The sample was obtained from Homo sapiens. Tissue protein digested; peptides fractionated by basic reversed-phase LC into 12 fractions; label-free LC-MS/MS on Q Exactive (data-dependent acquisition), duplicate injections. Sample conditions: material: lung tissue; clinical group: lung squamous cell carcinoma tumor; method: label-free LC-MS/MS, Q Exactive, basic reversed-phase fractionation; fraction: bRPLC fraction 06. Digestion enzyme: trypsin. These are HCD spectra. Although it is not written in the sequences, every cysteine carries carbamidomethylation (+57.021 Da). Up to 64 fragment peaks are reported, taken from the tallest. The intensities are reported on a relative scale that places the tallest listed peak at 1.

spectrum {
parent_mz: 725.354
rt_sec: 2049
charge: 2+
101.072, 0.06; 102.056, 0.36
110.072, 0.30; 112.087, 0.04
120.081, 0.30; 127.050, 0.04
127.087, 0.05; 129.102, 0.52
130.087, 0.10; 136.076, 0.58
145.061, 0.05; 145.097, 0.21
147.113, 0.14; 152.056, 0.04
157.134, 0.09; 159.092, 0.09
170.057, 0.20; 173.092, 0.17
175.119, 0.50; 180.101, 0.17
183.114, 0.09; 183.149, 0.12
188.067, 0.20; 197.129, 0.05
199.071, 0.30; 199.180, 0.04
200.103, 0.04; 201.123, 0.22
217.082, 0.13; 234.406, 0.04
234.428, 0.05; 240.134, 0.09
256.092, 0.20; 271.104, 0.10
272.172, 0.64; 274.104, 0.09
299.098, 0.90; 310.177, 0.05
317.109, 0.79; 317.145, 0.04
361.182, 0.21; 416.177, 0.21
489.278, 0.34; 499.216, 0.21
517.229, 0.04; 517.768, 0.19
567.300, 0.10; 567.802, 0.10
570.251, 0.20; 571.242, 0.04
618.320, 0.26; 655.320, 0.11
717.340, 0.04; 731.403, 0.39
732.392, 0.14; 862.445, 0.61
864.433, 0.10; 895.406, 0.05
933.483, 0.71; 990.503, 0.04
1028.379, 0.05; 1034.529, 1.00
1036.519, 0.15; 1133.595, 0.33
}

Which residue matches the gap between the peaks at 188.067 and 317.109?
The residue matching the gap of 129.042 is glutamate (E), residue mass 129.043.

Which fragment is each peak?
1034.529 (y9); 299.098 (b3-H2O); 317.109 (b3); 933.483 (y8); 862.445 (y7); 175.119 (y1); 731.403 (y6); 102.056 (Imm-E); 489.278 (y4); 1133.595 (y10); 199.071 (internal-SE-H2O); 618.320 (y5); 201.123 (internal-VT); 145.097 (internal-TA-CO); 416.177 (b4); 499.216 (b5-H2O); 361.182 (y3); 170.057 (b2-H2O); 570.251 (b6-H2O); 188.067 (b2); 517.768 (y9++); 173.092 (internal-TA); 217.082 (internal-SE); 567.802 (y10++ iso1); 567.300 (y10++); 183.114 (internal-VT-H2O); 517.229 (b5); 112.087 (Imm-R-NH3)

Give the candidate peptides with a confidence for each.
(+43.01)-GSEVTAMLEKGER
How sure: very strong, 99%

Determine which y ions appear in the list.
y1, y3, y4, y5, y6, y7, y8, y9 and y10.